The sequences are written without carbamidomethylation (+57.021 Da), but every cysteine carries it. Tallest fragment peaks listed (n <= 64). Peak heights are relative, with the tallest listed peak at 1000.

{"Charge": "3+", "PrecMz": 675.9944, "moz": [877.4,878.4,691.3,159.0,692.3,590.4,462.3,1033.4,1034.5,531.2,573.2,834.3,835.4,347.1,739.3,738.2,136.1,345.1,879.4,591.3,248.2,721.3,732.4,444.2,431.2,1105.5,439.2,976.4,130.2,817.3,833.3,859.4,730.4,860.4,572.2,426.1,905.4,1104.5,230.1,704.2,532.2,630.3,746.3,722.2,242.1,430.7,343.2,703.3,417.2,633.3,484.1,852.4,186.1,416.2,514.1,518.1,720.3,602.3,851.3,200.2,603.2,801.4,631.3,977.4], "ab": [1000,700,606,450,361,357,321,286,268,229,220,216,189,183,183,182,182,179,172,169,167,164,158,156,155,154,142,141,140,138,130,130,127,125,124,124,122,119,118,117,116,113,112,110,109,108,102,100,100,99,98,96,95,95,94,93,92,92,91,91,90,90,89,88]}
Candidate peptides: {"ANNSMYGLAAGVWTQDVTK": "99%"}
Mods: none | Theoretical neutral mass: 2024.9626 Da | Precursor error: -0.6 ppm | Intensity explained: 57% | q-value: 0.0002 | Source protein: Aldehyde dehydrogenase (Acceptor) (Tery_2599, Q111M9) | Residues: 415-433 | Precursor neutral mass: 2024.961 Da | Order not shown by the fragments: A1-N2, N3-M5, Y6-G7, A10-G11, T18-K19
Matched peaks:
* 136.1 = immonium Y
* 159.0 = immonium W
* 186.1 = b2
* 230.1 = y2-H2O
* 248.2 = y2
* 347.1 = y3
* 439.2 = y7²⁺
* 444.2 = y4-H2O
* 462.3 = y4
* 518.1 = b5
* 572.2 = y5-H2O
* 573.2 = y5-NH3
* 590.4 = y5
* 591.3 = y5+i
* 691.3 = y6
* 721.3 = b7-NH3
* 738.2 = b7
* 833.3 = b8-H2O
* 834.3 = b8-NH3
* 851.3 = b8
* 859.4 = y7-H2O
* 877.4 = y7
* 878.4 = y7+i
* 976.4 = y8
* 977.4 = y8+i
* 1033.4 = y9 or b11-NH3
* 1104.5 = y10

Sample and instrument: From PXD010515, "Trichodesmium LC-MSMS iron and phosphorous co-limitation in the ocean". Species of origin: Trichodesmium erythraeum IMS101. Recorded for this sample: strain: IMS101. Digest: trypsin. The mass spectrometer was Orbitrap Fusion. Expect fragment mass errors of up to 0.5 m/z.